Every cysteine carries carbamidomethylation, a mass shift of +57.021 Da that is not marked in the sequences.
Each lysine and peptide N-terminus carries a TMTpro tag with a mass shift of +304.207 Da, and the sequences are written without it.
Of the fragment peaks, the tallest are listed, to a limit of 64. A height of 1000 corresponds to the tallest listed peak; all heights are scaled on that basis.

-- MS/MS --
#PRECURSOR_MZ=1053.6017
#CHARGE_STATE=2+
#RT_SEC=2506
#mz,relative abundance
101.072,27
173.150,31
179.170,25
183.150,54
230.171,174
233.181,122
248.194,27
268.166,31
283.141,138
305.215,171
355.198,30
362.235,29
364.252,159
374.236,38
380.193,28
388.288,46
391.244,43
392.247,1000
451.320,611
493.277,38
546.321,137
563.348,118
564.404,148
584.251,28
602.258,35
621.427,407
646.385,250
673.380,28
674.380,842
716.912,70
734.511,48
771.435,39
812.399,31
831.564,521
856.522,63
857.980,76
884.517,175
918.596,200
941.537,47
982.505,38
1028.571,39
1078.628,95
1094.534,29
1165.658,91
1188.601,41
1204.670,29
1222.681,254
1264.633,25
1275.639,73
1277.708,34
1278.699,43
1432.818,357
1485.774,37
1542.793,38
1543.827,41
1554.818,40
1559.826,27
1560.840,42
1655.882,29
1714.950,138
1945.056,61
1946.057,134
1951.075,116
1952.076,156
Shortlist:
* SPGQPIGSCSPLGLK (confidence 99%)
PTMs: only the fixed ones
Error: +4.2 ppm
Explained intensity: 80%
Bond coverage: 13 of 14
Protein match: tRNA (guanosine(18)-2'-O)-methyltransferase TARBP1 (TARBP1, Q13395)
Residues: 435-449
Order taken from the database: P2-G3
Annotated peaks: y1 (451.320) | y2 (564.404) | y3 (621.427) | y4 (734.511) | y5 (831.564) | y6 (918.596) | y7 (1078.628) | y8 (1165.658) | y9 (1222.681) | y11 (1432.818) | y11++ (716.912) | y14 (1714.950) | y14++ (857.980) | b1 (392.247) | b3 (546.321) | b4 (674.380) | b5 (771.435) | b6 (884.517) | b7 (941.537) | b8 (1028.571) | b9 (1188.601) | b10 (1275.639) | b12 (1485.774) | b13 (1542.793) | b14 (1655.882) | y9-H2O (1204.670) | a1 (364.252) | a4 (646.385) | a6 (856.522) | int(PIG) (268.166) | int(PGQ) (283.141) | int(PIGS) (355.198) | int(PGQP) (380.193) | int(PGQPI) (493.277) | int(PIGSCS) (602.258) | Imm-Q (101.072) | cleaved tag (305.215)

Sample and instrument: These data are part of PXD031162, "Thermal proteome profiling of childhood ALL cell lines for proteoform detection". The analysed material came from Homo sapiens. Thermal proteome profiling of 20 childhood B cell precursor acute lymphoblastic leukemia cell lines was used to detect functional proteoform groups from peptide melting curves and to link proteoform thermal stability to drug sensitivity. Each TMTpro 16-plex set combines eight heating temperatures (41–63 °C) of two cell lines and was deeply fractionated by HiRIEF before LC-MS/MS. Digested with trypsin. Fragmentation: HCD; instrument: Q Exactive HF.